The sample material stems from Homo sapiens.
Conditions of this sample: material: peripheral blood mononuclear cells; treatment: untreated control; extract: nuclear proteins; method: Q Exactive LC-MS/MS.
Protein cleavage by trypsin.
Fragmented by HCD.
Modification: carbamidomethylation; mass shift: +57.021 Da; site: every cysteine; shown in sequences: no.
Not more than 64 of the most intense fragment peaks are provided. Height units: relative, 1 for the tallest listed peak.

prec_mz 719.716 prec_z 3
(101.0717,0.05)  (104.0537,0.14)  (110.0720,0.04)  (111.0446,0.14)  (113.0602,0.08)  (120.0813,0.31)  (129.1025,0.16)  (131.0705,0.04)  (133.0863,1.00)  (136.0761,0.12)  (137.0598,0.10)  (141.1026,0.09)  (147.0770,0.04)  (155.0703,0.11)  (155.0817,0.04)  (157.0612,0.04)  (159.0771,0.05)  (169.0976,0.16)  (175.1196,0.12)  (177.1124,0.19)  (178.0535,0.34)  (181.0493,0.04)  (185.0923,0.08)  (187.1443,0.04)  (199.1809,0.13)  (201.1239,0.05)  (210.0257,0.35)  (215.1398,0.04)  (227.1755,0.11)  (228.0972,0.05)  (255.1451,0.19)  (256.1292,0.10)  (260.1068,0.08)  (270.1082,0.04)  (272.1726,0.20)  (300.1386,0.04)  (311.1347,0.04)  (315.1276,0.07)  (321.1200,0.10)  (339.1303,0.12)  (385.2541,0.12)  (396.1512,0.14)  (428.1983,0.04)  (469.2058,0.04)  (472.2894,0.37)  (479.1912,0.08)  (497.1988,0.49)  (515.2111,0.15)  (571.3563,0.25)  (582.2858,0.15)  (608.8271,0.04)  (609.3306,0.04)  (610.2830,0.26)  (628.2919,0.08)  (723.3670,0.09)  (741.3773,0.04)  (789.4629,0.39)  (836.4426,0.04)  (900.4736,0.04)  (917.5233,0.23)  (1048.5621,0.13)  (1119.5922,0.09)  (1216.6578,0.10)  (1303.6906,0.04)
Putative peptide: [Gln->pyro-Glu]-QASSGTIILSPAMQAFVSLPR - secure
Modified residues: cyclisation to pyroglutamate on the N-terminus | Formula: C96H157N25O29S | Backbone bonds with an ion: 15 of 20 | Protein's organism: Homo sapiens | Stretches of unproven order: Q1-S3, S4-T6, A15-F16
Assignments:
* 175.12 = y1 +R
* 272.17 = y2 +P
* 385.25 = y3 +L
* 472.29 = y4 +S
* 571.36 = y5 +V
* 789.46 = y7 +AF
* 917.52 = y8 +Q
* 1048.56 = y9 +M
* 1119.59 = y10 +A
* 1216.66 = y11 +P
* 608.83 = y11^2
* 1303.69 = y12 +S
* 270.11 = b3 +[Gln->pyro-Glu]-QAS
* 515.21 = b6 +SGT
* 628.29 = b7 +I
* 741.38 = b8 +I
* 255.15 = y2-NH3
* 339.13 = b4-H2O
* 396.15 = b5-H2O
* 497.20 = b6-H2O
* 610.28 = b7-H2O
* 723.37 = b8-H2O
* 836.44 = b9-H2O
* 155.08 = a2
* 141.10 = PA-CO internal
* 159.08 = AS internal
* 169.10 = PA internal
* 185.09 = SP internal
* 187.14 = TI-CO internal
* 199.18 = II-CO internal
* 201.12 = LS internal
* 215.14 = TI internal
* 227.18 = II internal
* 256.13 = SPA internal
* 260.11 = MQ internal
* 300.14 = PAM internal
* 428.20 = PAMQ internal
* 101.07 = Q immonium
* 104.05 = M immonium
* 120.08 = F immonium
* 609.33 = y11^2+i